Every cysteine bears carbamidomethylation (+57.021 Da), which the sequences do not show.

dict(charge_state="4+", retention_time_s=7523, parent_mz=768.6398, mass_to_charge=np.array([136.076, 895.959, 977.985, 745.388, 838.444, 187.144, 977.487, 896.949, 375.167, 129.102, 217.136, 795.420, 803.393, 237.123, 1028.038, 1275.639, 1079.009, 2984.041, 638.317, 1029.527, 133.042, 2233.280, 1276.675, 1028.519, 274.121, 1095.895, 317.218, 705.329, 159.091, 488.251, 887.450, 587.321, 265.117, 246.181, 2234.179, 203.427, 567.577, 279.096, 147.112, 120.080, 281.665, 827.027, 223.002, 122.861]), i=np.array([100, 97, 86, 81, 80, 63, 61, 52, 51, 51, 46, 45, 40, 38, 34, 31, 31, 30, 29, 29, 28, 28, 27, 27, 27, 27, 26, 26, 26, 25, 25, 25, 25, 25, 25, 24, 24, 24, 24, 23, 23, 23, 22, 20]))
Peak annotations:
m/z 129.102: y_1-H2O
m/z 133.042: imm(C(cam))
m/z 136.076: imm(Y)
m/z 147.112: y_1
m/z 159.091: imm(W)
m/z 187.144: a_2
m/z 237.123: TY-CO internal
m/z 246.181: y_2
m/z 265.117: TY internal
m/z 274.121: CL internal
m/z 279.096: YD internal
m/z 317.218: y_3
m/z 375.167: b_3
m/z 488.251: b_4
m/z 587.321: b_5
m/z 638.317: y_11^2+
m/z 745.388: y_7
m/z 803.393: b_7
m/z 838.444: y_15^2+
m/z 887.450: y_16-NH3^2+
m/z 895.959: y_16^2+
m/z 977.487: y_17^2+
m/z 977.985: y_17^2+ isotope
m/z 1275.639: y_11
Ranked matches:
1) LTCLVTDLTTYDSVTISWTRQNGEAVK (highly likely, 90%)
PTMs: only the fixed ones | Formula: C133H215N35O46S | Calculated monoisotopic mass: 3070.5281 Da | Matched intensity: 65% | Bond coverage: 12 of 26 | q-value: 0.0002 | Source protein: Immunoglobulin heavy constant mu (IGHM, P01871) | Precursor neutral mass: 3070.530 Da | Stretches of unproven order: L1-C3, T6-D7, L8-T10, S13-I16, S17-R20, Q21-E24

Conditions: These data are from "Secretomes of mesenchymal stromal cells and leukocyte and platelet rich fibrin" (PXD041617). Biological source: Homo sapiens. The study compares the secreted proteome of human bone marrow mesenchymal stromal cells with that of leukocyte- and platelet-rich fibrin, an established growth-factor therapy, in the context of wound healing and regeneration. Conditioned media from three donors per group were analysed by label-free quantitative proteomics, with an additional pooled sample per group. Recorded for this sample: material: L-PRF conditioned medium; extract: conditioned medium, 3 kDa ultrafiltration. The proteins were cleaved with trypsin. Instrument and fragmentation method: LTQ Orbitrap Elite, HCD.